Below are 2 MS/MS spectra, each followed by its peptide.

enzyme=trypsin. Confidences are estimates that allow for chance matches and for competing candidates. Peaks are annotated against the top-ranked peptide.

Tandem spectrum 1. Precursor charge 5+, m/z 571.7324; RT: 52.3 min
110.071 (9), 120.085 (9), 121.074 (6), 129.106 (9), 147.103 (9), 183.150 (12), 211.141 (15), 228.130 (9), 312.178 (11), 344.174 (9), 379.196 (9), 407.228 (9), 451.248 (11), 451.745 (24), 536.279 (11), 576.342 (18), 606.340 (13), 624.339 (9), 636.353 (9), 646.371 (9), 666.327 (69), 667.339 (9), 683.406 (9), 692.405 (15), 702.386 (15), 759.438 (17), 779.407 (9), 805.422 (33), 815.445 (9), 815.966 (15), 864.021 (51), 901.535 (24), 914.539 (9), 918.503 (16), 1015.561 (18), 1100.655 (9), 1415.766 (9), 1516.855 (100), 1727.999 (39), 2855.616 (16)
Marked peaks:
- 407.228: y7++
- 1415.766: y12
- 1516.855: y13 +T
- 815.445: y14++ +L
- 864.021: y15++ +P
- 576.342: y15+++
- 646.371: y17+++ +PL
- 914.539: y24+++
- 228.130: b2 +LN
- 606.340: b5 +LQH
- 918.503: b8 +IQA
- 1015.561: b9 +P
- 702.386: b6-NH3
- 451.248: b8-NH3++
- 183.150: int(PL-CO)
- 211.141: int(PL)
- 110.071: immonium H
Call: LNLQHIQAPLPLTLVRPHIYGYAVK [90%]
Calculated monoisotopic mass: 2853.6381 Da; Mass error: -4.4 ppm

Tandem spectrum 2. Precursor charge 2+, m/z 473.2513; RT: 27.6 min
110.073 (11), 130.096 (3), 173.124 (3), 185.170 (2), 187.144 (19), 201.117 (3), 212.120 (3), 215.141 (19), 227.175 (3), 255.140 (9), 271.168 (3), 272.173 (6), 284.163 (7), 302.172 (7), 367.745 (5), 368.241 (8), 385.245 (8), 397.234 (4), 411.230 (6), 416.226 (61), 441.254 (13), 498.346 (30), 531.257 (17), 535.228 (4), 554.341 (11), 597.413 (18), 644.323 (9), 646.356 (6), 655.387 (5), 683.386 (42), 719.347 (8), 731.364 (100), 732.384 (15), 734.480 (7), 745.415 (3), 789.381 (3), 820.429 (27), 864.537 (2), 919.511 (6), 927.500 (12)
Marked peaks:
- 416.226: y4
- 531.257: y5 +D
- 644.323: y6 +L
- 731.364: y7 +S
- 215.141: b2 +TL
- 302.172: b3 +S
- 284.163: b3-H2O
- 397.234: b4-H2O
- 187.144: a2
Call: TLSLDPSGR [99%]
Calculated monoisotopic mass: 944.4927 Da; Mass error: -4.9 ppm